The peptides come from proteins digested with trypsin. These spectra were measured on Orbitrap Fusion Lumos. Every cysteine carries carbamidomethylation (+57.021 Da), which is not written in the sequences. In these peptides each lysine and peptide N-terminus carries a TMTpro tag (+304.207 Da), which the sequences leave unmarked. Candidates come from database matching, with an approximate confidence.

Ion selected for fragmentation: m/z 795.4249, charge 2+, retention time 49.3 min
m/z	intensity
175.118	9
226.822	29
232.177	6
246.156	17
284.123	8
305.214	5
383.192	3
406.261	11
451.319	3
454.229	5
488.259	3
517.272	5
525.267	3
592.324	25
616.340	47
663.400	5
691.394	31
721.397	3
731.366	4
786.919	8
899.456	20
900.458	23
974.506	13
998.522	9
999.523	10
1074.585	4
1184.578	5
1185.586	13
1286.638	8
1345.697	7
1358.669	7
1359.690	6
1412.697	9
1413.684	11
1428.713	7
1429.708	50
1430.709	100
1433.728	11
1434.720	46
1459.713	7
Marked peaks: y1 +R (175.118) | y2 +A (246.156) | y5 +AAQ(+0.98) (517.272) | y6 +V (616.340) | y7 +D (731.366) | y9 +PA (899.456) | y10 +V (998.522) | y12 +GE (1184.578) | b1 +T (406.261) | b3 +GE (592.324) | b4 +V (691.394) | b7 +PAD (974.506) | a4 (663.400) | internal PAD (284.123) | internal GEVP (383.192) | internal PADVA (454.229) | internal PADVAA (525.267) | tag ion (305.214) | y9 isotope (900.458) | y10 isotope (999.523)
Proposed peptides: {"TGEVPADVAAQ(+0.98)AR": "fairly confident, 95%"}
Modifications: deamidation on Q11 | Bonds covered: 8 of 12 | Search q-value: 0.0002 | Order not shown by the fragments: G2-E3, P5-A6, A9-Q11